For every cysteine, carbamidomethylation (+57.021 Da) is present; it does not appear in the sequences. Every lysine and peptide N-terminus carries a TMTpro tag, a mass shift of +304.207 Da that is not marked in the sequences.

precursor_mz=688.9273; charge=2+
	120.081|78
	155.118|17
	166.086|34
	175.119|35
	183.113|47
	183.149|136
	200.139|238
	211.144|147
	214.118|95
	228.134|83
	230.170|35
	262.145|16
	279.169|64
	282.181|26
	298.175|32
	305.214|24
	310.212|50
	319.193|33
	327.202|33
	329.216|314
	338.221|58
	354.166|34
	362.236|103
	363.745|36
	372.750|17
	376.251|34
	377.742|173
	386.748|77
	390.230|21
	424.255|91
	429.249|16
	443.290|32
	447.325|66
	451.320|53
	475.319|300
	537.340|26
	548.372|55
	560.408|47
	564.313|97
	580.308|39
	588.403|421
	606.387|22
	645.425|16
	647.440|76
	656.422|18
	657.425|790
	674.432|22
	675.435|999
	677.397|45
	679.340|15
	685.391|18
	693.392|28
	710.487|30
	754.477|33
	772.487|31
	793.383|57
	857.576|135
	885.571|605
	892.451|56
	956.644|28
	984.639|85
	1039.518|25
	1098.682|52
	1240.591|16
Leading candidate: GLLSPLVNLF 0.99
PTMs: only the fixed ones | Formula: C60[13C]7H110N12[15N]2O16 | Calculated mass: 1375.8400 Da | Share of listed intensity explained: 75% | Bond coverage: 9 of 9 | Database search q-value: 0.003 | Protein match: Chondroadherin (Chad, O55226) | Protein positions: 140-149 | Species: Mus musculus | Neutral mass: 1375.840 Da | Residues the ladder does not order: none
Explained peaks:
ion	m/z
imm. F	120.081
y1	166.086
int PL-CO	183.149
int NL-CO	200.139
int PL	211.144
int VN	214.118
int NL	228.134
y2	279.169
int LSP	298.175
whole tag	305.214
int PLV	310.212
int LVN	327.202
b1	362.236
int PLVN	424.255
a2	447.325
b2	475.319
int PLVNL	537.340
a3	560.408
b3	588.403
a4	647.440
b4-H2O	657.425
b4	675.435
y6-NH3	685.391
b5-H2O	754.477
b5	772.487
a6	857.576
b6	885.571
a7	956.644
b7	984.639
b8	1098.682

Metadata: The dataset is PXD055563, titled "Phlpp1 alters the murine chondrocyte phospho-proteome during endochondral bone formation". Sample: Mus musculus. Sample details: material: chondrocytes; extract: total protein (unenriched); fraction: 03. Enzyme: trypsin. Instrument of acquisition: Orbitrap Fusion Lumos.